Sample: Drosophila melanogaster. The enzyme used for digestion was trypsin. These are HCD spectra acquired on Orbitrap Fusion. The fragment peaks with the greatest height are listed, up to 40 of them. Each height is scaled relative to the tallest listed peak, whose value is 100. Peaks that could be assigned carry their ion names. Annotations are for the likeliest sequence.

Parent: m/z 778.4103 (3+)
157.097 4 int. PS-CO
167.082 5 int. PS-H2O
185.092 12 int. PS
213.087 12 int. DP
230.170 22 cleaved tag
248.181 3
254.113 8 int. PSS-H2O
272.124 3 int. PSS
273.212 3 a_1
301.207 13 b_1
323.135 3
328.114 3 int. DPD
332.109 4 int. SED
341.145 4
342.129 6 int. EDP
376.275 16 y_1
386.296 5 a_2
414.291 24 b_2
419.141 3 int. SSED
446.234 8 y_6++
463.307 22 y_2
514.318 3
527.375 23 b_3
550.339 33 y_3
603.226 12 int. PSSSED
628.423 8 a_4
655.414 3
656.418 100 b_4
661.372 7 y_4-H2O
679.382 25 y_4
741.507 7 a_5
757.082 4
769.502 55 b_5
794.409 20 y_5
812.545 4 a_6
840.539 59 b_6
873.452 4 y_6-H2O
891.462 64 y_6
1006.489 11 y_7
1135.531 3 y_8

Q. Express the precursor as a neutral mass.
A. First m/z − 1.00728, then × 3: 2332.209 Da.

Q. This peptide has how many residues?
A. It has 18 residues.

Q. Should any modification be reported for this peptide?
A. The answer is yes: a TMT 6/10/11-plex tag on the N-terminus and a TMT 6/10/11-plex tag on K18.

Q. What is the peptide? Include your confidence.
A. (tmt)-AIIEIAPSSSEDPDESSK(tmt) (0.99)